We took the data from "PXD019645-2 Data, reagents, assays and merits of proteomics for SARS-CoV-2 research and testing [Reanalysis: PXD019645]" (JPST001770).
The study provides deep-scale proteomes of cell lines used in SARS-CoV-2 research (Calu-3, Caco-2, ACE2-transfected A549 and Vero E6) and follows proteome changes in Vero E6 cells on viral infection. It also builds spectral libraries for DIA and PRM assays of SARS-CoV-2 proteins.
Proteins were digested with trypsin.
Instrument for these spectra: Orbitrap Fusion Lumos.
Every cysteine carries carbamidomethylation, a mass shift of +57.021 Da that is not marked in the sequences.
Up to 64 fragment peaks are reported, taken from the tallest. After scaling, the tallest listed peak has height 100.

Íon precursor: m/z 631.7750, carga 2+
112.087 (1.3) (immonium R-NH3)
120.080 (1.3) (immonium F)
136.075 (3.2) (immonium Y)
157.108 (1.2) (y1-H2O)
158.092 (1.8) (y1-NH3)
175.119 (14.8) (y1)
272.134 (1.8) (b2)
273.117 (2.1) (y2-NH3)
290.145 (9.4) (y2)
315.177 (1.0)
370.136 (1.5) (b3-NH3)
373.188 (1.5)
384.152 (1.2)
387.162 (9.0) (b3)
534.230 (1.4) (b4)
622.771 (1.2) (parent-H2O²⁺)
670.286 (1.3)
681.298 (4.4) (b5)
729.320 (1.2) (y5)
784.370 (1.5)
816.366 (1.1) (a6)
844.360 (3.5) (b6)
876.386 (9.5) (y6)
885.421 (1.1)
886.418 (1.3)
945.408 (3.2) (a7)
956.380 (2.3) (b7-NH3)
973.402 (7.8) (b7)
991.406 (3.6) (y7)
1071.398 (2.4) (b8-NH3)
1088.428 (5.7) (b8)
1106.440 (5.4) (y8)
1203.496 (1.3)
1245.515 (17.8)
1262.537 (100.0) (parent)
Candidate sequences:
- RDDFFYEDR | confident, 99%
Molecular formula: C56H75N15O19 | Precursor error: -0.7 ppm | Bonds covered: 8 of 8 | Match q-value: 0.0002 | Order not fixed by the main ion series: none